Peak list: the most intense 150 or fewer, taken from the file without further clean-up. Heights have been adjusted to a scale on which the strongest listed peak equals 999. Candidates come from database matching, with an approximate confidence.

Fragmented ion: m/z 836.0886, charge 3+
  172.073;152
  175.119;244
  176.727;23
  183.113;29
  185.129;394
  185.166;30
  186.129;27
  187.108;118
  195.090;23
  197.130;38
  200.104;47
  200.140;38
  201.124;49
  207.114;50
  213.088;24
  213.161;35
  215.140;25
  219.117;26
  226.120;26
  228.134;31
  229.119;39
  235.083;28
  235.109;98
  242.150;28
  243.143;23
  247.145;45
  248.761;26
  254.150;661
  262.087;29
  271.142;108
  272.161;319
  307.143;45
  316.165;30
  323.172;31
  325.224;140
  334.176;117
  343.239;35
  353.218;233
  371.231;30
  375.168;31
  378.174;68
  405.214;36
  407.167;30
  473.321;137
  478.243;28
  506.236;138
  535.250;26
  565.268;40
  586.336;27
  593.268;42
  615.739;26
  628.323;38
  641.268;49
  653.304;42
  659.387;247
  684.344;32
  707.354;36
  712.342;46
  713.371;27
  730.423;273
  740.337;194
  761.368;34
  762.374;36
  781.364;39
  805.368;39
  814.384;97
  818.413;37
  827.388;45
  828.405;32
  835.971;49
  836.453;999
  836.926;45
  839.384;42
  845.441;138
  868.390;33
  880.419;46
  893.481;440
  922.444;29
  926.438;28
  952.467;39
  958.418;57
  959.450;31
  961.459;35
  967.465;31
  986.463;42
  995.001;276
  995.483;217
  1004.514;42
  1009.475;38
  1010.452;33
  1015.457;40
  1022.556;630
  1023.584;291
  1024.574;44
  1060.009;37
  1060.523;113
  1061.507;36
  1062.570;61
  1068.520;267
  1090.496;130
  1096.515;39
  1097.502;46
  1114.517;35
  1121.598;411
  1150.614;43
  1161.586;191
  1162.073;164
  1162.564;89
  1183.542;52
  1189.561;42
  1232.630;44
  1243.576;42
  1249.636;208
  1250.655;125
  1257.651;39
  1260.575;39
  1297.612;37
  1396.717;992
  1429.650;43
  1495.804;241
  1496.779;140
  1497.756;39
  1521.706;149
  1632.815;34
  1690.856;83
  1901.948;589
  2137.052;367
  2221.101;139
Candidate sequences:
1) ALSVFSPDGHVFQVEYAGEAVKR (prob. 90%)
Calculated mass: 2505.2652 Da | Explained intensity: 52% | Cleavages seen: 15 of 22 | Organism: Verticillium dahliae | Measured neutral mass: 2505.244 Da | Order not fixed by the main ion series: A1-L2, P7-D8, G9-H10, V14-E15, G18-E19, A20-K22
Marked peaks:
1396.717 → y12
254.150 → b3-18
1901.948 → y17
893.481 → y8
1121.598 → y10
185.129 → b2
272.161 → b3
995.001 → y18^2
730.423 → y7
1068.520 → y19^2
659.387 → y6
175.119 → y1
1495.804 → y13
353.218 → b4-18
1249.636 → y11
1161.586 → y21^2
506.236 → internal PDGHV
845.441 → y15^2
473.321 → y4
187.108 → internal SV
334.176 → internal SVF
235.109 → internal FS
207.114 → internal FS-28
201.124 → internal LS
880.419 → b16-17^2
247.145 → internal VF
1232.630 → y11-17
1004.514 → y9-18
653.304 → internal PDGHVF
1257.651 → b12
229.119 → internal VE
200.140 → internal QV-28
1060.009 → y19-17^2
684.344 → b13-18^2
228.134 → internal QV
316.165 → internal SVF-18
407.167 → internal PDGH
371.231 → b4
183.113 → internal LS-18
213.088 → internal PD
195.090 → internal GH

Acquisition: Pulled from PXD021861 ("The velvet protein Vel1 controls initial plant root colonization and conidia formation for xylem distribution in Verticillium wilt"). Taxonomy: Verticillium dahliae JR2. Sample conditions: strain: JR2; material: mycelium; medium: potato dextrose medium; time: 72 h growth; extract: GFP-Trap affinity pull-down. The digest was prepared with trypsin. What were the spectra measured on? Q Exactive HF. The peak lists were processed by MaxQuant, which moves fragments of known charge to their 1+ m/z.